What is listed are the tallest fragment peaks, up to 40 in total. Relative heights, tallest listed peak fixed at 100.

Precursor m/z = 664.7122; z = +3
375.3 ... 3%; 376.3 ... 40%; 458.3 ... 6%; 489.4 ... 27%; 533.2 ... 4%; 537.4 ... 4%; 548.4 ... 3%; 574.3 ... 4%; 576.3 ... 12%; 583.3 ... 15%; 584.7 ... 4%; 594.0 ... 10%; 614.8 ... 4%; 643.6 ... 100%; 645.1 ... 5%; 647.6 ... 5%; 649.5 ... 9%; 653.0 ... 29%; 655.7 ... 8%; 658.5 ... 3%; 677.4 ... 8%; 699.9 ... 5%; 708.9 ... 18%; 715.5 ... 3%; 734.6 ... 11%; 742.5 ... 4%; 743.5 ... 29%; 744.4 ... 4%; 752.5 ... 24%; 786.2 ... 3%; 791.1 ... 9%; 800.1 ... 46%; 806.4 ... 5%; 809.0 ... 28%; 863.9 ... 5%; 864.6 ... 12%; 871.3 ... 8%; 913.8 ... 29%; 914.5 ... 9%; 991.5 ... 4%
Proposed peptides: {"QK[TMT6plex]TEDELLETSLK[TMT6plex]": 0.99}
PTMs: a TMT 6/10/11-plex tag on K2 and a TMT 6/10/11-plex tag on K13
Molecular formula: C81[13C]8H152N18[15N]2O30
Precursor mass error: -2.2 ppm
Share of listed intensity explained: 49%
Cleavages seen: 6 of 12
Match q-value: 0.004
Residues whose order the peaks leave open: Q1-L7
Explained peaks:
- 376.3: y1
- 489.4: y2
- 576.3: y3
- 677.4: y4
- 806.4: y5
- 537.4: b7²⁺
- 594.0: b8²⁺
- 658.5: b9²⁺
- 708.9: b10²⁺
- 752.5: b11²⁺
- 809.0: b12²⁺
- 649.5: b9-H2O²⁺
- 699.9: b10-H2O²⁺
- 743.5: b11-H2O²⁺
- 800.1: b12-H2O²⁺
- 458.3: a2

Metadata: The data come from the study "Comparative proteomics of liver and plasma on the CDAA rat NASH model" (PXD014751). Source species: Rattus norvegicus. Conditions of this sample: strain: Han Wistar (RjHan:WI); time: 12 weeks on diet; diet: CDAA and CSAA animals mixed in one TMT plex. For digestion, trypsin was used. MS2 spectra: CID, acquired on Orbitrap Fusion Lumos. Fragment m/z values are accurate only to about 0.5.